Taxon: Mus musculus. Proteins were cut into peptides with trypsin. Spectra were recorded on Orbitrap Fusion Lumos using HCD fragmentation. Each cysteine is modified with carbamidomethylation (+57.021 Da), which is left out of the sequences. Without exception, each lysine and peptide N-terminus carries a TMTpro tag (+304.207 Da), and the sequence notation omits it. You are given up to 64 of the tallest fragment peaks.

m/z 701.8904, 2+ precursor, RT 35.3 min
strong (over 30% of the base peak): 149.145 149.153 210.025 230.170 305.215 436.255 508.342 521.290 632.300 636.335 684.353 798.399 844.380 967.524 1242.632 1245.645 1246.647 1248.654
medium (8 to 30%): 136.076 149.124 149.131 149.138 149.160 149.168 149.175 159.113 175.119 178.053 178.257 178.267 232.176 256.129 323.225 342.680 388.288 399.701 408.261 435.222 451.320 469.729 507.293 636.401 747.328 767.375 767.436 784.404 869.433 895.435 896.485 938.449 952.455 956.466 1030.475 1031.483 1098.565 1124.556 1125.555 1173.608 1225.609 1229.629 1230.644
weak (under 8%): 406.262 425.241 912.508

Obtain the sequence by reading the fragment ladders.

The 2+ precursor ion, m/z 701.8904, has neutral mass 1401.766 Da.

Take water plus a proton (19.018) as the start and read the y series from the C-terminus:
y1 451.320: +432.302 = K(+304.21)
y2 508.342: +57.022 = G
y3 636.401: +128.059 = Q
y4 767.436: +131.035 = M
y5 896.485: +129.049 = E
y6 967.524: +71.039 = A
MH+ - last y ion: 435.25 = M with the terminal +304.21

b series read N-terminus first; origin at a proton (1.007):
b1 436.255: +435.248 = M with the terminal +304.21
b2 507.293: +71.038 = A
b3 636.335: +129.042 = E
b4 767.375: +131.040 = M
b5 895.435: +128.060 = Q
b6 952.455: +57.020 = G
(MH+ - H2O) less the final b ion: 432.31 = K(+304.21)

The match is the peptide MAEMQGK. Its calculated mass is 1401.761 Da.

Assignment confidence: confident
Ion assignments: 305.215: intact tag; 408.261: a1; 436.255: b1; 451.320: y1; 507.293: b2; 508.342: y2; 636.335: b3; 636.401: y3; 767.375: b4; 767.436: y4; 895.435: b5; 896.485: y5; 952.455: b6; 967.524: y6